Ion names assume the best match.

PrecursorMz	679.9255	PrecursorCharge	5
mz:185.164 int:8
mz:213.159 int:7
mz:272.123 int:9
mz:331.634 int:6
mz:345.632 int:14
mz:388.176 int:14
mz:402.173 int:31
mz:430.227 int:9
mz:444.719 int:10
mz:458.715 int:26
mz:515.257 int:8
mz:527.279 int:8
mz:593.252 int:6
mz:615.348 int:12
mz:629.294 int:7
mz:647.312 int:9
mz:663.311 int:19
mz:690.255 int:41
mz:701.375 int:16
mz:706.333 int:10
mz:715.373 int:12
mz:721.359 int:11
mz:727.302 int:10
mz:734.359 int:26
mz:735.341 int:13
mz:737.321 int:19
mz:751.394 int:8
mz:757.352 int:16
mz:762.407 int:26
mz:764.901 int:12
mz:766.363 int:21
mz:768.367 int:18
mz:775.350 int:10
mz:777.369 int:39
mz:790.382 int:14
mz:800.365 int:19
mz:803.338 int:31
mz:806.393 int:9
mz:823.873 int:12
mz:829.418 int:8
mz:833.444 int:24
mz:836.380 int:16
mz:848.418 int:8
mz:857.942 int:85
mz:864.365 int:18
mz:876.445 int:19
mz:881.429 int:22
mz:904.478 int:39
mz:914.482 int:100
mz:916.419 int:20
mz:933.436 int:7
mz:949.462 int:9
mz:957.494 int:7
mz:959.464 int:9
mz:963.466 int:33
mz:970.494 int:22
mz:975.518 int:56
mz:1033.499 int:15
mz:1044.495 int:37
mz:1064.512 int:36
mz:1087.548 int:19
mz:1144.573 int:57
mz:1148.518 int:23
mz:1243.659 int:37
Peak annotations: [(345.632, "b6 2+"), (402.173, "b7 2+"), (458.715, "b8 2+"), (515.257, "b9 2+"), (663.311, "y7-CH4SO"), (690.255, "b6"), (727.302, "y7"), (734.359, "y15-CH4SO 2+"), (757.352, "y15-H2O 2+"), (766.363, "y15 2+"), (800.365, "y8-CH4SO"), (803.338, "b7"), (823.873, "y16 2+"), (864.365, "y8"), (916.419, "b8")]
Ranked matches:
#1 ANHDDHLIIVGDAAGHIDPLTGEGIHTAM(ox)M(ox)GGK	probable, 90%
Modified residues: oxidation on M29 and oxidation on M30; Molecular formula: C143H227N43O49S2; Mass error: -3.6 ppm; Backbone bonds with an ion: 8 of 32; Protein match: FAD-binding domain-containing protein (PPAR00522_LOCUS5801, A0A7S0UUD0)
Another precursor seems to contribute: EAAIAAAFGKPINS (2+), giving b3 272.123, y4 430.227, b6 527.279, y7 762.407, y8 833.444, y9 904.478, y10 975.518

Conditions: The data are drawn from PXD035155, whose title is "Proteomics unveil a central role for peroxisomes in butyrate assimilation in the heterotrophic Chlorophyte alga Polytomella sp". Taxonomy: Polytomella sp. SAG 198.80. Conditions of this sample: strain: SAG 198.80; material: cells; medium: HBP medium with butyrate (1 gC/L); time: exponential growth phase. Protease: trypsin. Spectra were acquired on Q Exactive HF.